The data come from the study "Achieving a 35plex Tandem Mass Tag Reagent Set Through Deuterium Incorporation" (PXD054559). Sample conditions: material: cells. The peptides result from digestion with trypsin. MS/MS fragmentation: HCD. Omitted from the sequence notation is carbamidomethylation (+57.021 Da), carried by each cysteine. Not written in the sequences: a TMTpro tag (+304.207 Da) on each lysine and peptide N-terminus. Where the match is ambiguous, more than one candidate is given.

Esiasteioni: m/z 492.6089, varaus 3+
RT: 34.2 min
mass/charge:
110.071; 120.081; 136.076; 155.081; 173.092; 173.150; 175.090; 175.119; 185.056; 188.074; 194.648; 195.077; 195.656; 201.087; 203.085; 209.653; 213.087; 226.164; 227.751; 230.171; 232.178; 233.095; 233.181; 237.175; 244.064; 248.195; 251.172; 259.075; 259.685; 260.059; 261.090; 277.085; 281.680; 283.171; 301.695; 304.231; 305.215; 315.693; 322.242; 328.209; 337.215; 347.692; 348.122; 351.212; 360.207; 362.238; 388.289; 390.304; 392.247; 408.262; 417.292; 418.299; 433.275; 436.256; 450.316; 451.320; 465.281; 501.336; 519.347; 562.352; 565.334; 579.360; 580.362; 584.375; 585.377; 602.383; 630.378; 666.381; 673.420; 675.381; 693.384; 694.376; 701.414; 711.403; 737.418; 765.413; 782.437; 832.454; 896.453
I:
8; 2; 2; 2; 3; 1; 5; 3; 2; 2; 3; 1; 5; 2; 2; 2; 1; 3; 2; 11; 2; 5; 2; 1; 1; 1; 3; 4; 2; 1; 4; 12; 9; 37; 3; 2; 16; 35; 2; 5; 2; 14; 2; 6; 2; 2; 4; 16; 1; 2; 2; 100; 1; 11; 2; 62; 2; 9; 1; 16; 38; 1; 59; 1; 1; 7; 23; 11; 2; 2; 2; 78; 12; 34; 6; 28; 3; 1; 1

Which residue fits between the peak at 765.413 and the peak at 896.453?
Gap: 131.040 | Match: methionine (M) | Residue mass: 131.040

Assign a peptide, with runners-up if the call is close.
IM(+15.99)EAMEK
Conf.: high, 99%

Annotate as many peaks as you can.
y_1 451.320
y_1++ 226.164
y_2 580.362
y_3 711.403
y_4 782.437
b_1 418.299
b_2 565.334
b_3 694.376
b_4 765.413
b_5 896.453
y_2-H2O 562.352
y_2-H2O++ 281.680
y_3-NH3++ 347.692
b_2-CH4SO 501.336
b_3-CH4SO 630.378
b_4-CH4SO 701.414
b_5-CH4SO 832.454
a_1 390.304
a_3 666.381
a_4 737.418
internal EA-CO 173.092
internal AM-CO 175.090
internal EA 201.087
internal AM 203.085
internal ME-CO 233.095
internal M(+15.99)E-H2O 259.075
internal ME 261.090
internal M(+15.99)E 277.085
internal M(+15.99)EA 348.122
whole tag 305.215

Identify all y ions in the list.
y1, y2, y3 and y4.